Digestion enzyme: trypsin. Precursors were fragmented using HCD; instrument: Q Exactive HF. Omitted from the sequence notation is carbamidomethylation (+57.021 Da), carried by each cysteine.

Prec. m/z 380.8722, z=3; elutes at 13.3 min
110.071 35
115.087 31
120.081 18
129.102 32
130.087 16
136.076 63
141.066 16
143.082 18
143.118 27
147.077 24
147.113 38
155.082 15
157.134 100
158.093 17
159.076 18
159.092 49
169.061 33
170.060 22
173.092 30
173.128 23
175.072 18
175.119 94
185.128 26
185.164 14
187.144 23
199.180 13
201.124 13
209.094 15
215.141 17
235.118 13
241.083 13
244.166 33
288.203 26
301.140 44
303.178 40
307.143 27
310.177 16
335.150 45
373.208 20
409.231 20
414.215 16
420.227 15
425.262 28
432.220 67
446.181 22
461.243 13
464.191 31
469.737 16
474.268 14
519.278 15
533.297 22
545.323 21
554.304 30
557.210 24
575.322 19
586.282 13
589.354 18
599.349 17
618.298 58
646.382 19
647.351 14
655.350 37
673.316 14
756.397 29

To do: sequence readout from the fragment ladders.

The uncharged mass of the precursor at m/z 380.8722 (3+) is 1139.595 Da.

y ladder, starting at 19.018 for water plus a proton, read from the C-terminus:
y1 175.119: +156.101 = R
y2 288.203: +113.084 = L/I
y3 425.262: +137.059 = H
y4 554.304: +129.042 = E
y5 655.350: +101.046 = T
y6 756.397: +101.047 = T
MH+ - last y ion: 384.21 = a gap that this step does not resolve

Combined: <gap 384.21>TTEHLR. These steps give only the mass of each gap. L = Leu or Ile.

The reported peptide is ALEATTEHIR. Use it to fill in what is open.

- ALEA: calculated 384.201, observed 384.21
The whole peptide comes to 1139.593 Da, against 1139.595 measured.

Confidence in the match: high, 99%
Assignments:
110.071	H immonium
157.134	a2
158.093	y1-NH3
175.119	y1
185.128	b2
288.203	y2
425.262	y3
469.737	y8-H2O²⁺
554.304	y4
655.350	y5
756.397	y6